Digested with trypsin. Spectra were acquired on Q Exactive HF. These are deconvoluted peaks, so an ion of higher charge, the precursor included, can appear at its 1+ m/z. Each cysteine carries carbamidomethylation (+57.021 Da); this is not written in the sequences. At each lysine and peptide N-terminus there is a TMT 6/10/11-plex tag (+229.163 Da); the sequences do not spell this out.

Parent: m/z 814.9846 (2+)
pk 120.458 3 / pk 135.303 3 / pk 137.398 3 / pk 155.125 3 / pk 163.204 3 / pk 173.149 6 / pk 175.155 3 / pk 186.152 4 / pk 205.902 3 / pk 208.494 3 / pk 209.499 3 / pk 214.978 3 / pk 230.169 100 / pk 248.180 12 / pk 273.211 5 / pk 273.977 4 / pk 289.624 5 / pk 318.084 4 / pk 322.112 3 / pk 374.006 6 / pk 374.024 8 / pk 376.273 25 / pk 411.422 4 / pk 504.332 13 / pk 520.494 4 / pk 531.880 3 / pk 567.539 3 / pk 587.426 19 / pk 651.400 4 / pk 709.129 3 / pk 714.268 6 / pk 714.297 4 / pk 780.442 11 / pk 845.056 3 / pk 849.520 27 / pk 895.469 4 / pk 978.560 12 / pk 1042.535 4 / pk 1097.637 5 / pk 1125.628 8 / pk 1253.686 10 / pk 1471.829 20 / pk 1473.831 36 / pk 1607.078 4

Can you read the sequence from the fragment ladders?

The precursor, m/z 814.9846 with charge state 2+, has neutral mass 1627.955 Da.

Reading from the C-terminal end, the y series starts at water plus a proton (19.018):
y1 376.273: +357.255 = K(+229.16)
y2 504.332: +128.059 = Q
y3 651.400: +147.068 = F
y4 780.442: +129.042 = E
y5 895.469: +115.027 = D
y6 1042.535: +147.066 = F
The last y ion falls 586.43 short of MH+, which corresponds to K(+229.16) with the terminal +229.16

Stepping through the b ions from the N-terminus, beginning from a proton (1.007):
b1 587.426: +586.419 = K(+229.16) with the terminal +229.16
b3 849.520: +262.094 = a mass that would fit D + F, or M + M
b4 978.560: +129.040 = E
b5 1125.628: +147.068 = F
b6 1253.686: +128.058 = Q
Interval from the last b ion to the full peptide (MH+ less H2O): 357.27 = K(+229.16)

Answer: the peptide is KFDEFQK, with calculated mass 1627.954 Da.

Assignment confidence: confident
Ions assigned:
230.17  tag ion
849.52  b3
376.27  y1
587.43  b1
504.33  y2
978.56  b4
780.44  y4
1253.69  b6
1125.63  b5
1097.64  a5
1042.54  y6
651.40  y3
895.47  y5